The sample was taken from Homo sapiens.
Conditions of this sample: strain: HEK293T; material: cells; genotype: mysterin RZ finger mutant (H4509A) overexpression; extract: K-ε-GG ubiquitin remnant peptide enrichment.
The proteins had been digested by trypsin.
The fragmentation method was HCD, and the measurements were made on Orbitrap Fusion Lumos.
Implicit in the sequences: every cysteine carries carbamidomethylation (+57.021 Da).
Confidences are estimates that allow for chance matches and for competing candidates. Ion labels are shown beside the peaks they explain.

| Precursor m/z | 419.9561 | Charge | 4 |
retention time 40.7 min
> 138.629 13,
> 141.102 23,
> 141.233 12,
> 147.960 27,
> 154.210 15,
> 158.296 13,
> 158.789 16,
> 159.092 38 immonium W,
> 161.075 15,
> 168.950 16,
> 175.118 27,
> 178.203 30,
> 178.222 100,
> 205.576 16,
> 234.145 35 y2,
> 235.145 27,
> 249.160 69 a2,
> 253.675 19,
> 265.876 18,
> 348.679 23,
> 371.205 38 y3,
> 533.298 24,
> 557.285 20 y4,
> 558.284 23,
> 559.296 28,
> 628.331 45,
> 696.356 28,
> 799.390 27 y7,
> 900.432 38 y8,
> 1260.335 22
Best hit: LYEEK(gg)TGNAWHSK (confidence 99%)
PTMs: a diglycine remnant of ubiquitin on K5
Calculated monoisotopic mass: 1675.7954 Da
Order not fixed by the main ion series: L1-K5, G7-A9, S12-K13